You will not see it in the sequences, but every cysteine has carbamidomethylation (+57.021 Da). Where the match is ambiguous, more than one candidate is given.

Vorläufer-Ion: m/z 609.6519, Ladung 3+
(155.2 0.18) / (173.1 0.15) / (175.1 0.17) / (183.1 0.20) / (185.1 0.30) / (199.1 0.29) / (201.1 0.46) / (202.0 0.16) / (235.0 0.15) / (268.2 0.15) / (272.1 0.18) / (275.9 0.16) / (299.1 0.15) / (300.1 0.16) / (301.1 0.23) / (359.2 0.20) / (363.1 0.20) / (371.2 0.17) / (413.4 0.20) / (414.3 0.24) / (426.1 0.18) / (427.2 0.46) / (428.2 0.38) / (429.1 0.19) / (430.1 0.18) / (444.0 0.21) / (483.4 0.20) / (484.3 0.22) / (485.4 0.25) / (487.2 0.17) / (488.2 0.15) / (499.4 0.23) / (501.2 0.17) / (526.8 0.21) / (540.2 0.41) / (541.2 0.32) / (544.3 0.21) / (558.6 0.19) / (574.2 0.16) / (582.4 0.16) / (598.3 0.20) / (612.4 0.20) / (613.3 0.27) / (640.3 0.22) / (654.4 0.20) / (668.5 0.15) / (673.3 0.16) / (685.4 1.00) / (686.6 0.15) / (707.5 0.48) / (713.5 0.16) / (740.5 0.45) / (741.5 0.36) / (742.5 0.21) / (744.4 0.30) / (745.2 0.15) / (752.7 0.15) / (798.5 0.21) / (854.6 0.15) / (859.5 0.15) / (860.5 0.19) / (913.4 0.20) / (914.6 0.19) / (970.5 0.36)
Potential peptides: {"WLLAEMLGDLSDSQLK[Label:13C(6)15N(2)]": "near certain"}
PTMs: a heavy SILAC label on K16; Chemical formula: C75[13C]6H131N17[15N]2O26S; Calculated monoisotopic mass: 1825.9375 Da; Precursor error: -2.0 ppm; Intensity explained: 29%; Protein: Eukaryotic translation initiation factor 3 subunit K (EIF3K, Q9UBQ5); Species: Homo sapiens; Observed mass: 1825.934 Da
Fragment assignments:
  155.2 y1
  268.2 y2
  300.1 b2
  483.4 y4
  484.3 b4
  598.3 y5
  613.3 b5
  673.3 b12²⁺
  685.4 y6
  686.6 y6 iso1
  707.5 b13-H2O²⁺ or y13²⁺
  744.4 b6
  745.2 b6 iso1
  798.5 y7
  913.4 y8
  970.5 y9

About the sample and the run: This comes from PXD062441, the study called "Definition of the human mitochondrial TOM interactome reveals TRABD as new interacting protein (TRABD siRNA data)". Source organism: Homo sapiens. SILAC-labelled HEK293 Flp-In T-REx cells, siRNA knockdown for 72 h, equal lysate amounts mixed, urea lysis, reduction/alkylation, tryptic in-solution digestion; Vanquish Neo UHPLC coupled to Orbitrap Ascend Tribrid. Experimental condition: strain: HEK293 Flp-In T-REx; material: whole cell lysate; medium: SILAC DMEM high glucose with 10% dialyzed FBS; time: 72 h after siRNA transfection; silac mix: TRABD siRNA versus non-targeting siRNA. Digestion was done with trypsin. Instrument and fragmentation method: Orbitrap Ascend, HCD. Low-resolution MS/MS; allow 0.5 m/z on fragment masses.